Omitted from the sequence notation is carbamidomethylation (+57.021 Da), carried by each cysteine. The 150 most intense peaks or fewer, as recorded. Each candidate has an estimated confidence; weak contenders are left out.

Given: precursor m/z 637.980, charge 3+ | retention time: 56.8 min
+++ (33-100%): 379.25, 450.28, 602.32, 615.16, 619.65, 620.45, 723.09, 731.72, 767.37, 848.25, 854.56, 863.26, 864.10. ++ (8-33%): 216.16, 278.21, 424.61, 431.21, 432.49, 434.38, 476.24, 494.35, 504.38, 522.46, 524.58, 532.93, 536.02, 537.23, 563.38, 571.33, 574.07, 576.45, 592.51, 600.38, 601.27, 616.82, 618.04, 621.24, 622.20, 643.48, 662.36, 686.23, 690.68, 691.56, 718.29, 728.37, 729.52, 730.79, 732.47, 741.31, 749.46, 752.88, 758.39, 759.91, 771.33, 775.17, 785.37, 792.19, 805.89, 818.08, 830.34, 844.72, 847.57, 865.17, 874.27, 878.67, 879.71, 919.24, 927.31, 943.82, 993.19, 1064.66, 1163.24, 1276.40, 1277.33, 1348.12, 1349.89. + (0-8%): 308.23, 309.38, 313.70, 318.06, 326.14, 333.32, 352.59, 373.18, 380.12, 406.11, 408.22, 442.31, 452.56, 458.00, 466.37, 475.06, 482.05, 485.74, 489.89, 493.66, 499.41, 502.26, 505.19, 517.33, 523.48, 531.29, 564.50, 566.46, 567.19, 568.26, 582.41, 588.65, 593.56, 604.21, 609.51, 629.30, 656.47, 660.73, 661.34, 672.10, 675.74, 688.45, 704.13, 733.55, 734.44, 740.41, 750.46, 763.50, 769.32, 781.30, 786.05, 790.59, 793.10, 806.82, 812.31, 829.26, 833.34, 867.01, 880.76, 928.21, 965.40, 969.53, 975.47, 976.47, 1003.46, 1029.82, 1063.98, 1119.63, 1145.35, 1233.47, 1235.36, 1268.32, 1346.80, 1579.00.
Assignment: SVDASFAAVADEWIATMK [confident]
Modifications: none; Theoretical neutral mass: 1910.9084 Da; Explained intensity: 32%; Bond coverage: 9 of 17; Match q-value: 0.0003; Protein match: Pyruvate:ferredoxin oxidoreductase (nifJ_3, A0A136WEC6)
Fragment matches:
278.21: y2
373.18: b4
379.25: y3
380.12: y3 iso1
424.61: b9²⁺
442.31: b5-H2O
450.28: y4
532.93: y9²⁺
563.38: y5
564.50: y5 iso1
723.09: b14-H2O²⁺
731.72: b14²⁺
749.46: y6
750.46: y6 iso1
758.39: b15-H2O²⁺
767.37: b15²⁺
805.89: y15²⁺
818.08: b16²⁺
854.56: y16-H2O²⁺
863.26: y16²⁺
975.47: y8-H2O
1064.66: y9

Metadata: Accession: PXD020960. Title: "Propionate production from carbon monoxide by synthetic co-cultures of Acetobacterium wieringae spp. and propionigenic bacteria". Species in the dataset: Acetobacterium wieringae and Anaerotignum neopropionicum DSM 3847. Conditions of this sample: strain: Acetobacterium wieringae strain JM + Anaerotignum neopropionicum DSM 3847; material: cell pellet; treatment: carbon monoxide with 20 mM acetate; medium: basal medium with 1 mM formate, 0.1 g/L yeast extract, 20 mM acetate, CO/N2/CO2 (50:30:20) headspace; time: day 4; extract: SDS lysate, in-gel trypsin digest; fraction: gel slice 1. The proteins had been digested by trypsin. For these measurements the instrument was LTQ Orbitrap and fragmentation was done by CID. Fragment tolerance: 0.5 m/z.